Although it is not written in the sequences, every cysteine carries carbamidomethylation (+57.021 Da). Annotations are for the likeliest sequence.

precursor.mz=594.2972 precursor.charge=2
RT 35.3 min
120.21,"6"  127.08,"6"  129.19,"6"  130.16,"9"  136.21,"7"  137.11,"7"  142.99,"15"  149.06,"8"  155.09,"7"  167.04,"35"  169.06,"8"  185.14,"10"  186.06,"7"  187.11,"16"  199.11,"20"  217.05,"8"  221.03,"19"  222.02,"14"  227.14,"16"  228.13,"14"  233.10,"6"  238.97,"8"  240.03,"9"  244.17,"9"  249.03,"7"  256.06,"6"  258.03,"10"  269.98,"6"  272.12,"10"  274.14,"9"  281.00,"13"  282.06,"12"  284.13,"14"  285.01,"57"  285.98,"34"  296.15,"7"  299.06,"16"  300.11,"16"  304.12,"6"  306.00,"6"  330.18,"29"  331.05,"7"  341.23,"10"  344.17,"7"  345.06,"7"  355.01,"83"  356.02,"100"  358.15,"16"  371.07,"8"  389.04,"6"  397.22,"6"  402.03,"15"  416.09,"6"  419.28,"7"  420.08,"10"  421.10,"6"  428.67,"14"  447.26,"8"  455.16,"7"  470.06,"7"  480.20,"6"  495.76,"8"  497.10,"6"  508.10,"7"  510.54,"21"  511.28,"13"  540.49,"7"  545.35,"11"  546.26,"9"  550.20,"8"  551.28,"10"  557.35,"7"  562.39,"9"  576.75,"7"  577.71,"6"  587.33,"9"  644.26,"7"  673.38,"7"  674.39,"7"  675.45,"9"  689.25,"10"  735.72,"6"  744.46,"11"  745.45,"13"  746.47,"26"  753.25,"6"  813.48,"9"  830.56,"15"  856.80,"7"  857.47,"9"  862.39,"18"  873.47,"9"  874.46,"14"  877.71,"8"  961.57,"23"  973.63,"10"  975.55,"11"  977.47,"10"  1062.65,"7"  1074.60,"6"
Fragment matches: 185.14 y1, 299.06 y2, 356.02 y3, 644.26 y5, 862.39 y7, 961.57 y8, 1074.60 y9, 227.14 b2, 167.04 y1-H2O, 199.11 a2
Best hit: LLVSMCQGNR[+10.0083]
ID confidence: moderate

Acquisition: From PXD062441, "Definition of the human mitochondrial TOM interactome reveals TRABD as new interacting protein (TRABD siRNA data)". The material is from Homo sapiens. Cleavage enzyme: trypsin. Spectra from Orbitrap Ascend, fragmentation method HCD. Fragment tolerance: 0.5 m/z.